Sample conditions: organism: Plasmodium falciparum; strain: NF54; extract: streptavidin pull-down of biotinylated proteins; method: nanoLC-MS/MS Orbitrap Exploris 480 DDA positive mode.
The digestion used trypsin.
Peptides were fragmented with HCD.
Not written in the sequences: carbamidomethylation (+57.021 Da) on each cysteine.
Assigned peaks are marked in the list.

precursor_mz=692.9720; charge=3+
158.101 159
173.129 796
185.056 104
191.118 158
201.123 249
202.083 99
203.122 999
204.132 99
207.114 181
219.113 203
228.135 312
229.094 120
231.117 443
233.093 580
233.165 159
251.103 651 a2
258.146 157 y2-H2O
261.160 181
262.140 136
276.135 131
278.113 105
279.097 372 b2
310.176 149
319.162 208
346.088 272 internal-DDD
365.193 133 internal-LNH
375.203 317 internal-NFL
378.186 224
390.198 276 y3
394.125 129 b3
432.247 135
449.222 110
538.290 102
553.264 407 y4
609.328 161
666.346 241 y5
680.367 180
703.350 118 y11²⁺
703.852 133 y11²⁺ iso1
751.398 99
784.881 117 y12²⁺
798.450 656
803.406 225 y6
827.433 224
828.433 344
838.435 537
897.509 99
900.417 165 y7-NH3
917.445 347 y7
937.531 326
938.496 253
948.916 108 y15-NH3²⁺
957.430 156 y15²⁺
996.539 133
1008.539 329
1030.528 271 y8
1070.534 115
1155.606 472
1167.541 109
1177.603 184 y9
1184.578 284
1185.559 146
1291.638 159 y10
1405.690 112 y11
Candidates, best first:
  YDDDYNNFLNHLYNEK: near certain, 99%
Molecular formula: C93H125N23O32; Calculated mass: 2075.8861 Da; Precursor mass error: +3.9 ppm; Backbone bonds with an ion: 13 of 15; Precursor neutral mass: 2075.894 Da